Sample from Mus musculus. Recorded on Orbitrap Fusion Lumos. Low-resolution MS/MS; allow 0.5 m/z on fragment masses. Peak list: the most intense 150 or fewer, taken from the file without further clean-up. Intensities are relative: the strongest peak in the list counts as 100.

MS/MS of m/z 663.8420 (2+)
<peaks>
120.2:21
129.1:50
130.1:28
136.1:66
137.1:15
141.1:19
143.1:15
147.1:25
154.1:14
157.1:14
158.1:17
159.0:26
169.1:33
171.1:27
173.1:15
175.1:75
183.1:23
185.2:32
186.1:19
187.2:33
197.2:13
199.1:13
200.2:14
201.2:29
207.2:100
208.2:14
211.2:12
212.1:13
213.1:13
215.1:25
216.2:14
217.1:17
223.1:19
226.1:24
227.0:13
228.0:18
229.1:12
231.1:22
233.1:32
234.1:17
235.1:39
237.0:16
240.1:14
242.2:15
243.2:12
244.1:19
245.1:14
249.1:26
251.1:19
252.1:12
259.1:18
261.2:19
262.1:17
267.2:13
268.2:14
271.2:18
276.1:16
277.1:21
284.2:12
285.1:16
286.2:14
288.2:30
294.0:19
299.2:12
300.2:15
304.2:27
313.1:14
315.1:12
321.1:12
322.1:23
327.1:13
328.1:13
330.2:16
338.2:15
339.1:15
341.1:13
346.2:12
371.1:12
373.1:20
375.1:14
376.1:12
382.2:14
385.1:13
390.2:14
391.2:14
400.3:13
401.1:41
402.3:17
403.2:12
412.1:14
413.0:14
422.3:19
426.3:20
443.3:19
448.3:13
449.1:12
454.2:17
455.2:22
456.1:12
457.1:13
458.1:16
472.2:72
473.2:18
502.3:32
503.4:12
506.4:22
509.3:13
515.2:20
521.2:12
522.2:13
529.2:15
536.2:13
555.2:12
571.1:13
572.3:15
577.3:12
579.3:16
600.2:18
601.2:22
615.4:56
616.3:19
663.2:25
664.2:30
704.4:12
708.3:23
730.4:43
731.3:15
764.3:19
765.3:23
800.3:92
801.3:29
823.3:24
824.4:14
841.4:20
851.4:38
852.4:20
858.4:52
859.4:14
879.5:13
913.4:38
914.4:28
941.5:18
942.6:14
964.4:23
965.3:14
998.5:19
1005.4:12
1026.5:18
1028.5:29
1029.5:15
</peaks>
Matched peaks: y1 at 175.1 | y2 at 288.2 | y3 at 401.1 | y4 at 502.3 | y5 at 615.4 | y6 at 730.4 | y7 at 858.4 | y8 at 1005.4 | b2 at 235.1 | b3 at 322.1 | y1-NH3 at 158.1 | a2 at 207.2 | a3 at 294.0 | y4 M+1 at 503.4 | y5 M+1 at 616.3 | y6 M+1 at 731.3 | y7 M+1 at 859.4
First choice: SFSM(+15.99)QDLTLIR
P(correct): 0.99
Elemental formula: C57H95N15O19S; Calculated monoisotopic mass: 1325.6649 Da; Share of listed intensity explained: 19%; Bonds covered: 9 of 10; Source protein: Receptor expression-enhancing protein 2 (Reep2, Q8VCD6); Position in protein: 150-160; Residues the ladder does not order: S1-F2